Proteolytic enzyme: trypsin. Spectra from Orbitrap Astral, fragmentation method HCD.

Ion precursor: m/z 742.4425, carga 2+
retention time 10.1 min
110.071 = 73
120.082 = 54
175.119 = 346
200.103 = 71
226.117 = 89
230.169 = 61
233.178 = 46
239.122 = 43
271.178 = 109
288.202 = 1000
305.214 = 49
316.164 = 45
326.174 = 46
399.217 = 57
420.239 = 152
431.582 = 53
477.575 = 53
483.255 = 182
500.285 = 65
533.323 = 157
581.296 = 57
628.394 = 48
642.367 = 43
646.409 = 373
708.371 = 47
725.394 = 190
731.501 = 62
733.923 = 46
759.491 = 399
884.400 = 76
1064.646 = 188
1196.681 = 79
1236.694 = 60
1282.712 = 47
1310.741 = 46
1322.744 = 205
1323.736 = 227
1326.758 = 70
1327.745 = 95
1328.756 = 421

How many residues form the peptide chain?
Its length is 10 residues.

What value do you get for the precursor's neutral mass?
1482.870 Da, obtained as 2 × (m/z − 1.00728).

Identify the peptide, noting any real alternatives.
(tmtpro)-DLLLPQPDLR (confidence 0.99)

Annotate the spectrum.
y1 = 175.119, y2 = 288.202, y4 = 500.285, y6 = 725.394, y9 = 1064.646, b1 = 420.239, b2 = 533.323, b3 = 646.409, b4 = 759.491, b8 = 1196.681, y2-NH3 = 271.178, y4-NH3 = 483.255, y6-NH3 = 708.371, b3-H2O = 628.394, a4 = 731.501, precursor-NH3²⁺ = 733.923, internal PQ = 226.117, whole tag = 305.214

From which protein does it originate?
Leucine-rich alpha-2-glycoprotein (LRG1, P02750), residues 230 to 239.

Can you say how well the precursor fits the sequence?
Error in ppm: -1.8 (calculated m/z 742.4438).

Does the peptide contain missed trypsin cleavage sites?
Missed cleavages: none.